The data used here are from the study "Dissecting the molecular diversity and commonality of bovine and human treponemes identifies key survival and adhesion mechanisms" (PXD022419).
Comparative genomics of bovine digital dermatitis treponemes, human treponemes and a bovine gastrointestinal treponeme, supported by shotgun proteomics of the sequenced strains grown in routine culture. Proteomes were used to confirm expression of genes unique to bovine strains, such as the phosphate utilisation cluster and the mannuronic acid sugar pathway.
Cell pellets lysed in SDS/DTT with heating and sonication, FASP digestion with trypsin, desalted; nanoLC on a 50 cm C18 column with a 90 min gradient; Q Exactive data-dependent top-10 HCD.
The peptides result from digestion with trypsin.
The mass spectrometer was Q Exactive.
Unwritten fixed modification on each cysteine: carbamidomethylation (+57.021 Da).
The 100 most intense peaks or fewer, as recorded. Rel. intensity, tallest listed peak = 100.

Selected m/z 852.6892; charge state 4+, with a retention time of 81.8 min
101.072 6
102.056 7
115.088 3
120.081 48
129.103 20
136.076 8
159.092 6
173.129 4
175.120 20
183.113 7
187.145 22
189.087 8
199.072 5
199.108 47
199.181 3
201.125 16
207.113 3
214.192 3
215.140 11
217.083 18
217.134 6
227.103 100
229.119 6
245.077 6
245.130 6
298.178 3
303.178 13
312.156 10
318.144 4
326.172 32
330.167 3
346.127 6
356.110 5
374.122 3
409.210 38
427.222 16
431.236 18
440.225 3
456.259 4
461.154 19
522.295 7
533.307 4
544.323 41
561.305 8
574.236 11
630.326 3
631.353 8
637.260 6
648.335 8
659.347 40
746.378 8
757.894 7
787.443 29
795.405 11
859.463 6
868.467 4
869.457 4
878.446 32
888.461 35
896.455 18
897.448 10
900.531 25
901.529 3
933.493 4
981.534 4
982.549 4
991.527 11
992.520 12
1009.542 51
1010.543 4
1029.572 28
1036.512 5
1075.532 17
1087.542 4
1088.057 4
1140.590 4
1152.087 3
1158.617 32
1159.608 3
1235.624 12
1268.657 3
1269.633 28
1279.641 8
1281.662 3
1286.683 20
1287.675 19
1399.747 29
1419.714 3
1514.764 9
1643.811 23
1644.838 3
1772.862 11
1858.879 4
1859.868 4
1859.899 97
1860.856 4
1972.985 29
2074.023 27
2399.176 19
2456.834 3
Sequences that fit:
1. KIDGFSFTIPEVTISEEDIQEELKDIQQR 99%
PTMs: none; Chemical formula: C150H239N37O53; Calculated monoisotopic mass: 3406.7144 Da; Intensity explained: 79%; Bonds covered: 23 of 28; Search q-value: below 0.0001; Protein: Trigger factor (tig, A0AAE6M8H5); Neutral mass: 3406.728 Da; Stretches of unproven order: K1-F5, P10-E11
Fragment matches: int(PE) at 227.103 | y15 at 1859.899 | b9 at 1009.542 | Imm-F at 120.081 | b4-17(2+) at 199.108 | y4 at 544.323 | y5 at 659.347 | b8-18 at 878.446 | int(PEV) at 326.172 | y9 at 1158.617 | y11 at 1399.747 | y6 at 787.443 | y16 at 1972.985 | y10-17 at 1269.633 | y8 at 1029.572 | y17 at 2074.023 | y7 at 900.531 | y13 at 1643.811 | int(TI-28) at 187.145 | y10 at 1286.683 | y1 at 175.120 | y20 at 2399.176 | int(SEED) at 461.154 | b8 at 896.455 | int(SE) at 217.083 | y3 at 431.236 | int(PEVT) at 427.222 | int(VT) at 201.125 | y2 at 303.178 | b11 at 1235.624 | b9-17 at 992.520 | b9-18 at 991.527 | int(TI) at 215.140 | b7 at 795.405 | y14 at 1772.862 | int(EVT-18) at 312.156 | y12 at 1514.764 | int(SE-28) at 189.087 | b6 at 648.335 | b5 at 561.305 | int(VT-18) at 183.113 | Imm-E at 102.056 | y12(2+) at 757.894 | int(SEE) at 346.127 | Imm-Q at 101.072 | int(ED) at 245.077 | int(ID) at 229.119 | int(SE-18) at 199.072 | int(EED-18) at 356.110 | y9-18 at 1140.590 | b9 isotope at 1010.543 | a5 at 533.307 | int(VT-28) at 173.129 | y10-18 at 1268.657 | int(EVT) at 330.167 | y7 isotope at 901.529 | a2 at 214.192 | b8-17(2+) at 440.225 | b6-18 at 630.326 | int(EED) at 374.122